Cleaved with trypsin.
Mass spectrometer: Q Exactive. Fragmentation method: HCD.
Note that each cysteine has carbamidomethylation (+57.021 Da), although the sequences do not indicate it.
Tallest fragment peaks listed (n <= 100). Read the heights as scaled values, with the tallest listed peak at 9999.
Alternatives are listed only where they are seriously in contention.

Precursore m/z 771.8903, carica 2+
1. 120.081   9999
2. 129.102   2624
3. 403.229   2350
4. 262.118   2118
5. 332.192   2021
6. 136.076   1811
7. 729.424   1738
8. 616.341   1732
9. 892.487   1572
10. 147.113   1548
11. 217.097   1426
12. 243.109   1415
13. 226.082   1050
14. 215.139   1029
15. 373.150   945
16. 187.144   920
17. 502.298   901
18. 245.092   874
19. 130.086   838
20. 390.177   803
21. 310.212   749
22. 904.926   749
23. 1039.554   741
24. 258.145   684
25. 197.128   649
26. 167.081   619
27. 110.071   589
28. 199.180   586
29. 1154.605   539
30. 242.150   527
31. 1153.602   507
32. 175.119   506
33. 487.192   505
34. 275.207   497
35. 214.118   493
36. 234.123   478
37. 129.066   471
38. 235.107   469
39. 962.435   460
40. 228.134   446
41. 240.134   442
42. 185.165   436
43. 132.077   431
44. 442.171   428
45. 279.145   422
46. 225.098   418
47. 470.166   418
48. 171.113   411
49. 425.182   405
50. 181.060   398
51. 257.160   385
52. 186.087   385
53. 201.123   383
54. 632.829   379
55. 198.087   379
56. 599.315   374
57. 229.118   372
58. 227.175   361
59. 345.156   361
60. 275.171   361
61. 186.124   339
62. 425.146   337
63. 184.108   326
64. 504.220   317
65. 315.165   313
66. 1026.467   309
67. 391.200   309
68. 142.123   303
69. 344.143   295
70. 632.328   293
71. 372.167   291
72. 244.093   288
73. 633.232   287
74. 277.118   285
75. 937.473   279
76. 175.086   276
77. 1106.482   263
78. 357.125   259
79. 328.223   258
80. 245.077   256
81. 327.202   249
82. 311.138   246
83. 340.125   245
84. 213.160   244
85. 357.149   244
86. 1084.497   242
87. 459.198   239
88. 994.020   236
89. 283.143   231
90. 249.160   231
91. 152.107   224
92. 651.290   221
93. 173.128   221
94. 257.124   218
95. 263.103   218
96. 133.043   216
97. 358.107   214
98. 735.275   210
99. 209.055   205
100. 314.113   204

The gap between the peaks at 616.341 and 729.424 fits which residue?
Difference 113.083, in line with leucine or isoleucine (L/I) (residue mass 113.084).

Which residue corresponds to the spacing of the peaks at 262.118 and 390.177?
The residue mass of glutamine (Q) is 128.059, which matches the gap of 128.059.

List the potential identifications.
{"FNQNFYLNVAGQK": "near certain, 99%"}

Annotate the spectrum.
imm F	120.08
int. AG	129.07
y1-H2O	129.10
y1-NH3	130.09
imm Y	136.08
y1	147.11
int. VA	171.11
int. GQ	186.09
int. NV-CO	186.12
int. NV	214.12
int. LN	228.13
a2	234.12
int. NQ	243.11
b2-NH3	245.09
int. AGQ	257.12
y2-H2O	257.16
y2-NH3	258.15
b2	262.12
y2	275.17
int. FY-CO	283.14
int. FY	311.14
y3-NH3	315.17
int. LNV	327.20
y3	332.19
int. NQN	357.15
b3-H2O	372.17
b3-NH3	373.15
b3	390.18
int. YLN	391.20
y4	403.23
int. NFY	425.18
b4-NH3	487.19
y5	502.30
b4	504.22
y6-NH3	599.32
y6	616.34
b5	651.29
y7	729.42
y8	892.49
y9	1039.55
y10	1153.60
y10 isotope	1154.61